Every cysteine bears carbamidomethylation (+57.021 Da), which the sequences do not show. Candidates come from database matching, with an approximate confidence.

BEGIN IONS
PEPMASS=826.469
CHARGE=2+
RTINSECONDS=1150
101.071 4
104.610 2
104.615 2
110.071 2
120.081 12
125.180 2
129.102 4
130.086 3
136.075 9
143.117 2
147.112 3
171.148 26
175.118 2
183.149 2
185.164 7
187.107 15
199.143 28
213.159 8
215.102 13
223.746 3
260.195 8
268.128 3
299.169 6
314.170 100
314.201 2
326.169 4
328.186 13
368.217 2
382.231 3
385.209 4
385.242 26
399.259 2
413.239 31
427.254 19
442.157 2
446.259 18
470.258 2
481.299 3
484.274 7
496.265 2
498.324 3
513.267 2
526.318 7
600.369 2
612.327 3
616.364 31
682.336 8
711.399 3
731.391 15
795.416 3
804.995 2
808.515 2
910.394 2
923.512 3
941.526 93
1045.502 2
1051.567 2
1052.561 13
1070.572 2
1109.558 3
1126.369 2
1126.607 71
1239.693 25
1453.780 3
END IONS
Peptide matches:
* VVDVLGQPIDGLGELK | very high, 99%
Modifications: none | Monoisotopic mass: 1650.9192 Da | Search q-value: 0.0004 | Precursor neutral mass: 1650.923 Da | Stretches of unproven order: G6-Q7, P8-I9, G11-L12, G13-E14
Fragment assignments: 101.071 [immonium Q]; 129.102 [y1-18]; 130.086 [y1-17]; 147.112 [y1]; 171.148 [a2]; 185.164 [internal VL-28]; 187.107 [internal VD-28]; 199.143 [b2]; 213.159 [internal VL]; 215.102 [internal VD]; 260.195 [y2]; 299.169 [internal LGQ]; 314.170 [b3]; 326.169 [internal PID]; 328.186 [internal DVL]; 385.209 [internal DVLG]; 385.242 [a4]; 413.239 [b4]; 427.254 [internal VDVL]; 446.259 [y4]; 498.324 [a5]; 526.318 [b5]; 616.364 [y6]; 711.399 [b7]; 731.391 [y7]; 923.512 [y9-18]; 941.526 [y9]; 1051.567 [y10-18]; 1052.561 [y10-17]; 1126.607 [y11]; 1239.693 [y12]; 1453.780 [y14]

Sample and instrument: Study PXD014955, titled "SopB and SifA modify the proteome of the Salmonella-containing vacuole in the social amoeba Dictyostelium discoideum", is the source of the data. The study's record names Dictyostelium discoideum and Salmonella enterica subsp. enterica serovar Typhimurium str. 14028S. Experimental condition: fraction: gel slice 3. Enzyme: trypsin. Precursors were fragmented using HCD; instrument: Q Exactive.